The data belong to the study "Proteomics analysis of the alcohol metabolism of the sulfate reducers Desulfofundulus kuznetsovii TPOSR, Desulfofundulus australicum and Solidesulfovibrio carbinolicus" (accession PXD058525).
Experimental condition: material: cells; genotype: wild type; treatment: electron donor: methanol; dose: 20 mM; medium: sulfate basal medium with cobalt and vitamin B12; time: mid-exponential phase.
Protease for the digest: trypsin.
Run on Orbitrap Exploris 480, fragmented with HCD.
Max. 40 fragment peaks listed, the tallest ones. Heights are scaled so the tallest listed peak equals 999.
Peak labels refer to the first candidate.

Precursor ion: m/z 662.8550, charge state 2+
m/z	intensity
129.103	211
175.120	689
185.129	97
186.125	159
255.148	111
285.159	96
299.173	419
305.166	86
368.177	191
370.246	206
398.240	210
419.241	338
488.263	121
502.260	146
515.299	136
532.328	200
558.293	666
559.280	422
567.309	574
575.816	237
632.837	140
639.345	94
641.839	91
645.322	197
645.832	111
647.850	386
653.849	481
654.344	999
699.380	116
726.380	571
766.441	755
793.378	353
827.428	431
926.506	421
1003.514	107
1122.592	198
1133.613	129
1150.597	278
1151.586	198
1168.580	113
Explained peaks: y1 = 175.12, y4 = 532.33, y6 = 766.44, y9^2 = 575.82, b7 = 793.38, b9 = 1003.51, b9^2 = 502.26, b10 = 1150.60, y2-NH3 = 305.17, y4-NH3 = 515.30, y9-NH3 = 1133.61, y9-NH3^2 = 567.31, a10 = 1122.59, precursor-H2O^2 = 653.85, precursor-NH3^2 = 654.34
Possible identities:
1. SSPMRPHPLFR | 98%
Chemical formula: C59H93N19O14S
Theoretical neutral mass: 1323.6870 Da
Precursor error: +6.4 ppm
Intensity explained: 47%
Bond coverage: 5 of 10
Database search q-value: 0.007
Protein: CTP synthase (pyrG, A0A4P6HL46)